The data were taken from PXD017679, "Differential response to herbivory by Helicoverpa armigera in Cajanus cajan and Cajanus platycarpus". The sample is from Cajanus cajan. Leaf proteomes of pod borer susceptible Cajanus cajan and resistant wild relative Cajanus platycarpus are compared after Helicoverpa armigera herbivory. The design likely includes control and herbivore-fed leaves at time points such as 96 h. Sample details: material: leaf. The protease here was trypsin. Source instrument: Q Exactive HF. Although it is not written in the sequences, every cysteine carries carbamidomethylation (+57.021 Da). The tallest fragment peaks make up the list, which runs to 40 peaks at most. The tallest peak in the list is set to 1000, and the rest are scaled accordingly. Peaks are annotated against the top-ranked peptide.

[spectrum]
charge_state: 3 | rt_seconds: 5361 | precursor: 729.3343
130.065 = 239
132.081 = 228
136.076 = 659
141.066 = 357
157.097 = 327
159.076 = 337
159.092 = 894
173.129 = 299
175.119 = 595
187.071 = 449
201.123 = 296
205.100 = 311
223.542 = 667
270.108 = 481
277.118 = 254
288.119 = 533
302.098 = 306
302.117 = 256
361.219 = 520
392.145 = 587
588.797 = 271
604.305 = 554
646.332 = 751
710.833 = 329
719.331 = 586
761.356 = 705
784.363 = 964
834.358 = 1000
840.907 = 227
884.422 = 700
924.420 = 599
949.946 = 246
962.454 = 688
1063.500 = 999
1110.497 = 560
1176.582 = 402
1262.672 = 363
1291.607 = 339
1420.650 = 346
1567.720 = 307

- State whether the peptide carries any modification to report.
  Negative.

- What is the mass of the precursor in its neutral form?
  2184.981 Da [(m/z − 1.00728) × 3].

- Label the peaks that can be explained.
  159.08 → a2
173.13 → internal SI-CO
175.12 → y1
187.07 → b2
201.12 → internal SI
270.11 → b3-H2O
277.12 → internal FE
288.12 → b3
361.22 → y3
392.15 → internal FED
588.80 → y10++
604.31 → y5
710.83 → y12++
719.33 → y6
784.36 → y13++
834.36 → y7
840.91 → y14++
884.42 → y15++
949.95 → y16++
962.45 → y8
1063.50 → y9
1176.58 → y10
1291.61 → y11
1420.65 → y12
1567.72 → y13

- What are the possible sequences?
  ADTMSIFEDLTKDDQDSVR
Est. probability: 0.99

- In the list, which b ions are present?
  b2 and b3.

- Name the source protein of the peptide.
  Serine/threonine-protein phosphatase 2A 65 kDa regulatory subunit A beta isoform (KK1_046603, A0A151UFU5), residues 201 to 219.

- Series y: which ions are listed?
  y1, y3, y5, y6, y7, y8, y9, y10, y11, y12, y13, y14, y15 and y16.

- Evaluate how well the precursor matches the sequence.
  We calculate m/z 729.3354, so the error is -1.6 ppm.